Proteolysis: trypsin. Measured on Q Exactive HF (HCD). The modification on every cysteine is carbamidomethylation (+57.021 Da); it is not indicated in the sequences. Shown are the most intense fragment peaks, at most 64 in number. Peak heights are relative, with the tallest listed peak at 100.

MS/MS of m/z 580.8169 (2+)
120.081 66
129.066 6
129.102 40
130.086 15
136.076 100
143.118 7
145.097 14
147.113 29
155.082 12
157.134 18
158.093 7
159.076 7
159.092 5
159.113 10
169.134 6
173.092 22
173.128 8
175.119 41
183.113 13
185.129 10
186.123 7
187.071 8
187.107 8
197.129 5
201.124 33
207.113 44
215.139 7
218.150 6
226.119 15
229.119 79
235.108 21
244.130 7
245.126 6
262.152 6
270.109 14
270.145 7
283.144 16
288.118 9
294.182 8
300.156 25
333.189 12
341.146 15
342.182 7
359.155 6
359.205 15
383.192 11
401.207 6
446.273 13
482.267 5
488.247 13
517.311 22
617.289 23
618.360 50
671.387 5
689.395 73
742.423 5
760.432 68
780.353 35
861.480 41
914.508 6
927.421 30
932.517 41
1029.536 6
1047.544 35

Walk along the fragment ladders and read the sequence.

For precursor m/z 580.8169 and charge 2+: neutral mass 1159.619 Da.

y ladder, starting at 19.018 for water plus a proton, read from the C-terminus:
y1 175.119: +156.101 = R
y2 262.152: +87.033 = S
y3 333.189: +71.037 = A
y4 446.273: +113.084 = L/I
y5 517.311: +71.038 = A
y6 618.360: +101.049 = T
y7 689.395: +71.035 = A
y8 760.432: +71.037 = A
y9 861.480: +101.048 = T
y10 932.517: +71.037 = A
y11 1047.544: +115.027 = D
What remains between the final y ion and the whole peptide (MH+)? 113.08 = L/I

b ions: N-terminus first, starting mass one proton (1.007):
b2 229.119: +228.112 = a gap that could be D + L/I, or E + V, or M + P
b3 300.156: +71.037 = A
b4 401.207: +101.051 = T

Spectrum assigned to IDATAATALASR (calc. 1159.620 Da). The masses do not tell L from I, so that choice is not read from the ladders.

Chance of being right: 99%
What each peak is: int(AT-CO) (145.097) | int(AT-H2O) (155.082) | int(AL-CO) (157.134) | y1-NH3 (158.093) | int(AS) (159.076) | int(AT) (173.092) | y1 (175.119) | int(AL) (185.129) | int(DA) (187.071) | a2 (201.124) | int(ATA-H2O) (226.119) | b2 (229.119) | int(ATA) (244.130) | y2-NH3 (245.126) | y2 (262.152) | int(DAT-H2O) (270.109) | int(DAT) (288.118) | b3 (300.156) | y3 (333.189) | int(DATA) (359.155) | b4-H2O (383.192) | b4 (401.207) | y4 (446.273) | y5 (517.311) | y6 (618.360) | y7-H2O (671.387) | y7 (689.395) | y8-H2O (742.423) | y8 (760.432) | y9 (861.480) | y10-H2O (914.508) | y10 (932.517) | y11-H2O (1029.536) | y11 (1047.544)